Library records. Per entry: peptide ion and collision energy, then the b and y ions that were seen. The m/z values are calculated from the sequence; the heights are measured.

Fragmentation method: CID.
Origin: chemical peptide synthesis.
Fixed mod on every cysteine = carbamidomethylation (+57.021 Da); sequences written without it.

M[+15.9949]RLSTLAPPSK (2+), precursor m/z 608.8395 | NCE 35
234.145 12 y2+
303.157 1 b5++
304.144 8 b2+
306.689 1 y6++
331.198 85 y3+
357.213 3 y7++
359.699 4 b6++
395.218 16 b7++
400.729 3 y8++
417.228 5 b3+
428.250 758 y4+
443.744 29 b8++
492.271 19 b9++
499.287 79 y5+
504.260 10 b4+
535.787 13 b10++
612.372 2 y6+
713.419 12 y7+
718.392 92 b6+
789.429 999 b7+
800.451 13 y8+
886.482 38 b8+
913.535 25 y9+
983.534 1 b9+
1069.636 5 y10+
1070.566 35 b10+

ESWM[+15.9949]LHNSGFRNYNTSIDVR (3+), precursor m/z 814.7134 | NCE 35
274.187 999 y2+
389.214 8 y3+
402.714 32 y7++
403.161 32 b3+
484.246 11 y8++
502.298 5 y4+
529.722 14 b9++
550.197 27 b4+
589.330 42 y5+
603.256 13 b10++
619.318 28 y10++
663.281 37 b5+
681.306 31 b11++
690.378 67 y6+
721.363 142 y12++
738.328 55 b12++
764.879 209 y13++
800.340 85 b6+
804.421 60 y7+
819.860 2 b13++
821.900 84 y14++
876.881 34 b14++
890.430 564 y15++
914.383 49 b7+
927.405 32 b15++
946.972 250 y16++
967.484 27 y8+
970.921 25 b16++
1001.415 22 b8+
1020.489 162 y17++
1027.463 32 b17++
1058.436 44 b9+
1081.527 46 y9+
1134.511 36 b19++
1157.045 118 y19++
1205.504 22 b10+
1361.606 3 b11+
1384.697 4 y11+
1441.718 6 y12+
1638.712 3 b13+

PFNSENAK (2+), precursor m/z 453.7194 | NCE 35
147.113 46 y1+
218.150 26 y2+
231.121 9 y4++
245.128 169 b2+
274.637 19 y5++
331.659 104 y6++
332.193 71 y3+
359.171 105 b3+
405.193 125 y7++
446.203 107 b4+
461.235 35 y4+
548.267 232 y5+
575.246 125 b5+
662.310 999 y6+
689.289 53 b6+
760.326 60 b7+
809.379 251 y7+

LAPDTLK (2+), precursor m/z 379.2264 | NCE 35
147.113 2 y1+
185.128 351 b2+
260.197 1 y2+
282.181 1 b3+
287.166 331 y5++
322.684 2 y6++
361.245 6 y3+
397.208 2 b4+
476.271 3 y4+
498.256 1 b5+
573.324 999 y5+
611.340 2 b6+
644.361 16 y6+

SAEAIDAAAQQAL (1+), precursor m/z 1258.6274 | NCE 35
359.156 2 b4+
459.256 7 y4+
472.240 17 b5+
530.293 12 y5+
587.267 15 b6+
601.330 27 y6+
658.304 54 b7+
672.367 49 y7+
729.341 204 b8+
787.394 25 y8+
800.378 244 b9+
900.479 26 y9+
928.437 214 b10+
971.516 19 y10+
1056.496 458 b11+
1100.558 35 y11+
1127.533 999 b12+
1171.595 4 y12+

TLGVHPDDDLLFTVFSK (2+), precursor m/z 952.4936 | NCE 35
272.160 6 b3+
371.229 20 b4+
381.213 60 y3+
418.201 9 b8++
480.282 120 y4+
508.288 301 b5+
532.256 16 b10++
535.300 7 y9++
581.329 66 y5+
605.341 10 b6+
650.327 4 y11++
662.333 29 b12++
698.853 42 y12++
720.367 59 b7+
728.398 104 y6+
762.391 33 b14++
767.383 305 y13++
816.917 248 y14++
835.394 133 b8+
841.482 94 y7+
845.428 302 y15++
879.441 86 b16++
901.970 94 y16++
954.566 10 y8+
1063.505 85 b10+
1069.593 83 y9+
1176.589 96 b11+
1184.620 40 y10+
1299.647 43 y11+
1323.658 97 b12+
1396.699 999 y12+
1424.706 38 b13+
1523.774 67 b14+
1533.758 69 y13+
1670.842 43 b15+
1689.848 5 y15+
1757.875 30 b16+